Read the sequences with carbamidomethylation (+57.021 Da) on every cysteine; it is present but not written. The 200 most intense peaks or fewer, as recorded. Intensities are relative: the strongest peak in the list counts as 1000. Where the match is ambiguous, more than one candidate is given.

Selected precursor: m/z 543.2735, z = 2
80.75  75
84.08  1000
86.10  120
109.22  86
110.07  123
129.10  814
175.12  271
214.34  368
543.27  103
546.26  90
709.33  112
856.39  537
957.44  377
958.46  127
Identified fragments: 84.08: K-NH3 immonium, 175.12: y1, 543.27: p 2+, 546.26: y5, 709.33: y6, 856.39: y7, 957.44: y8
Likeliest peptide: KTFYNAGER - very high
Theoretical neutral mass: 1084.5302 Da
Precursor error: +2.1 ppm
Share of listed intensity explained: 59%
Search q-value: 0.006
Precursor neutral mass: 1084.532 Da
Stretches of unproven order: N5-E8

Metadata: The analysed material came from Dreissena polymorpha. The proteins were cleaved with trypsin. Acquisition was done on Q Exactive HF.